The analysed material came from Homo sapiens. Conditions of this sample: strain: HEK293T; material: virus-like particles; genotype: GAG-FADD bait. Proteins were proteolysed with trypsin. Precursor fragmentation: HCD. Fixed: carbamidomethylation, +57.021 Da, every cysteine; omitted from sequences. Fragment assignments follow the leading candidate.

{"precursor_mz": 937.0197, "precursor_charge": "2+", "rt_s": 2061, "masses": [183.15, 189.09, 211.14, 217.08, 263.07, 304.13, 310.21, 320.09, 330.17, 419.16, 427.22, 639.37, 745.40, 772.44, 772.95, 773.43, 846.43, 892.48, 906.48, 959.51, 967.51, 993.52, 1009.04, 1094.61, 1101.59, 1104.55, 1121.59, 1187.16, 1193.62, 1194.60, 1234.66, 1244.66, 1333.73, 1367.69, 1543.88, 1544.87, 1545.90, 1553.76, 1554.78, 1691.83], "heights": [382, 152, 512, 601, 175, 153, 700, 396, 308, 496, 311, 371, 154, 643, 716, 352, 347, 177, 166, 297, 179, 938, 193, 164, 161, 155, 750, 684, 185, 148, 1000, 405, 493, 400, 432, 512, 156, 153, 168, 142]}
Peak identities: 745.40 is y6, 892.48 is y7 +F, 993.52 is y8 +T, 1121.59 is y9 +Q, 1234.66 is y10 +I, 1333.73 is y11 +V, 1543.88 is y13 +PL, 772.44 is y13²⁺, 217.08 is b2 +SE, 330.17 is b3 +L, 427.22 is b4 +P, 639.37 is b6 +LV, 1104.55 is y9-NH3, 189.09 is a2, 183.15 is internal LP-CO, 211.14 is internal LP, 310.21 is internal PLV, 772.95 is y13²⁺+i
Proposed peptide: SELPLVIQTFLNLEEK
Match probability: 99%
Modified residues: none
Precursor error: +0.2 ppm
Intensity explained: 59%
Protein's organism: Homo sapiens
Order taken from the database: S1-E2, L11-K16